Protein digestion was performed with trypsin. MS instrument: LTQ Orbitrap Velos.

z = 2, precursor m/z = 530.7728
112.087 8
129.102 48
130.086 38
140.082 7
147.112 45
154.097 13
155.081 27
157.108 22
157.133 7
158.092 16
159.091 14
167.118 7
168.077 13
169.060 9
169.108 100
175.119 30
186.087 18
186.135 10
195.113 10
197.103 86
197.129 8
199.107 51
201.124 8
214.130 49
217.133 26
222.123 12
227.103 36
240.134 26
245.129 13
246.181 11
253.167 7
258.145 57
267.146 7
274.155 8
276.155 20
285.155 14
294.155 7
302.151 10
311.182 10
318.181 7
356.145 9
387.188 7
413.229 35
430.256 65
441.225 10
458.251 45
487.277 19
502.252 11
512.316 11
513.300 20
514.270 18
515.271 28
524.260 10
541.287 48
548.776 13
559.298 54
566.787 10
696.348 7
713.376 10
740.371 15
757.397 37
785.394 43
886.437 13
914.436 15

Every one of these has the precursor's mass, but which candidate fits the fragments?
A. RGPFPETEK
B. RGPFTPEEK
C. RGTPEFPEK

Candidate B. Series b and y, matched ions: 8 for A, 10 for B and 5 for C.

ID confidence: high
Marked peaks:
147.112 y1 +K
276.155 y2 +E
502.252 y4 +PE
302.151 y5++ +T
214.130 b2 +RG
311.182 b3 +P
458.251 b4 +F
559.298 b5 +T
785.394 b7 +PE
914.436 b8 +E
129.102 y1-H2O
130.086 y1-NH3
258.145 y2-H2O
387.188 y3-H2O
886.437 y8-H2O
197.103 b2-NH3
294.155 b3-NH3
441.225 b4-NH3
541.287 b5-H2O
186.135 a2
430.256 a4
757.397 a7
356.145 internal PEE
112.087 imm(R-NH3)